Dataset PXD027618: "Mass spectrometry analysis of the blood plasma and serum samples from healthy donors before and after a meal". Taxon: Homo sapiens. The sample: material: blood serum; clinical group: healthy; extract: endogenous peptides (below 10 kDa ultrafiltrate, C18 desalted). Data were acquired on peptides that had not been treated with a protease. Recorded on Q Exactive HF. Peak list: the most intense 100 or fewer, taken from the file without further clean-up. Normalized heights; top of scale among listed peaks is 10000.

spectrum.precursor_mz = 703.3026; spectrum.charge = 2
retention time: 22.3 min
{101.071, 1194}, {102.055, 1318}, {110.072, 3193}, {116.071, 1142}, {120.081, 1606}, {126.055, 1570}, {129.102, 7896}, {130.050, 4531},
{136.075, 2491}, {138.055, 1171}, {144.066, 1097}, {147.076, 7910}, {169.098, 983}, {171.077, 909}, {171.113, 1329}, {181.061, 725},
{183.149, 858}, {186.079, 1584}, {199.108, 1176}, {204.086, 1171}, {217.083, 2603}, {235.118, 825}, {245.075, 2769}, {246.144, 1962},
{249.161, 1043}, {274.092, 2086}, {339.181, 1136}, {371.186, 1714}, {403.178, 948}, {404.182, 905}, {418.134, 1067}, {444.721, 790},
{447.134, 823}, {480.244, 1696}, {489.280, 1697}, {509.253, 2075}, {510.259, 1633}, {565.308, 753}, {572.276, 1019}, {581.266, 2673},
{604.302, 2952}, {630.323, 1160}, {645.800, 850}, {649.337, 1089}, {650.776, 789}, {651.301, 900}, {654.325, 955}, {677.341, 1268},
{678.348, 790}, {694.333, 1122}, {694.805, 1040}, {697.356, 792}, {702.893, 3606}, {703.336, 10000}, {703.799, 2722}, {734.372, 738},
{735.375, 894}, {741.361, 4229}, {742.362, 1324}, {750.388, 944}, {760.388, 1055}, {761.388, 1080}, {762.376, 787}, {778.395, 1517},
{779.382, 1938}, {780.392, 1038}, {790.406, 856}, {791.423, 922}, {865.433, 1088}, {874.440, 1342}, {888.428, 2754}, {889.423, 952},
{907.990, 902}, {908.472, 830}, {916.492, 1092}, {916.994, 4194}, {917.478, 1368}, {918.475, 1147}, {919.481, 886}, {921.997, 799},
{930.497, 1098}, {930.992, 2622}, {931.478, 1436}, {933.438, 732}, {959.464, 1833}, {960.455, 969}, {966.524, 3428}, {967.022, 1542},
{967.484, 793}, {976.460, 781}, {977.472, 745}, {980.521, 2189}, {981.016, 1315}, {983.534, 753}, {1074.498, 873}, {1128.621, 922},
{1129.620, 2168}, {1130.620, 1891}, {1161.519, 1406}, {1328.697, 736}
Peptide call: DESDAFHDNLRS 0.99
Precursor error: +0.0 ppm | Bond coverage: 9 of 11 | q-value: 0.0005 | Protein match: Serglycin (SRGN, P10124) | Observed mass: 1404.591 Da | Order not shown by the fragments: N9-R11
Interpreted peaks: 489.280 is y4, 604.302 is y5 +D, 741.361 is y6 +H, 371.186 is y6++, 888.428 is y7 +F, 444.721 is y7++, 959.464 is y8 +A, 480.244 is y8++, 1074.498 is y9 +D, 1161.519 is y10 +S, 581.266 is y10++, 645.800 is y11++ +E, 245.075 is b2 +DE, 447.134 is b4 +SD, 650.776 is b11++, 217.083 is a2, 102.055 is immonium E, 110.072 is immonium H, 120.081 is immonium F, 742.362 is y6 isotope, 889.423 is y7 isotope